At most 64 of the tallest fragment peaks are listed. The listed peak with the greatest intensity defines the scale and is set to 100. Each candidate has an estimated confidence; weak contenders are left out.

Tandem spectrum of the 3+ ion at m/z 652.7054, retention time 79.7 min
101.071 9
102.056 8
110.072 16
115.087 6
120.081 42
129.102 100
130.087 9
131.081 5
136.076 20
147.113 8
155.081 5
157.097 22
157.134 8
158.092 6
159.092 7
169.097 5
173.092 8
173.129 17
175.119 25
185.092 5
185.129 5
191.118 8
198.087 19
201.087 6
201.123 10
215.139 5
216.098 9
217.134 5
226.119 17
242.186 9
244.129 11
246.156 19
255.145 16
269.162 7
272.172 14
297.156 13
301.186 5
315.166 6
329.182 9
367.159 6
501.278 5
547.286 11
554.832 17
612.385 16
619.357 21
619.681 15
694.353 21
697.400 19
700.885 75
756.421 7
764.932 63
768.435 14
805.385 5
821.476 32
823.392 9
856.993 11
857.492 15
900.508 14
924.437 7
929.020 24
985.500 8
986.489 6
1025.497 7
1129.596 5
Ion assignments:
| m/z | ion |
|---|---|
| 175.119 | y1 |
| 272.172 | y2 |
| 501.278 | y4 |
| 697.400 | y6 |
| 768.435 | y7 |
| 554.832 | y10++ |
| 619.357 | y11++ |
| 700.885 | y12++ |
| 764.932 | y13++ |
| 821.476 | y14++ |
| 856.993 | y15++ |
| 900.508 | y16++ |
| 929.020 | y17++ |
| 619.681 | y17+++ |
| 157.097 | b2 |
| 244.129 | b3 |
| 315.166 | b4 |
| 158.092 | y1-NH3 |
| 255.145 | y2-NH3 |
| 756.421 | y13-NH3++ |
| 226.119 | b3-H2O |
| 297.156 | b4-H2O |
| 129.102 | a2 |
| 157.134 | AL-CO internal |
| 169.097 | AP internal |
| 173.092 | EA-CO internal |
| 173.129 | VT-CO internal |
| 185.129 | AL internal |
| 198.087 | GSA-H2O internal |
| 201.087 | EA internal |
| 201.123 | VT internal |
| 216.098 | GSA internal |
| 242.186 | LK internal |
| 329.182 | VTQ internal |
| 101.071 | imm. Q |
| 102.056 | imm. E |
| 136.076 | imm. Y |
| 857.492 | y15++ M+1 |
Putative peptide: VGSALKYEALRAPVTQPR
Probability: 99%
Modified residues: none
Precursor error: -0.4 ppm
Intensity explained: 73%
Protein's organism: Homo sapiens
Measured neutral mass: 1955.094 Da
Residues whose order the peaks leave open: A9-R11, P13-V14, T15-Q16

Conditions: The specimen is from Homo sapiens. The sample: material: peripheral blood mononuclear cells; treatment: untreated control; extract: cytoplasmic proteins; method: LC-MS/MS, Q Exactive. Proteins were subjected to digestion with trypsin. How were the ions fragmented? By HCD.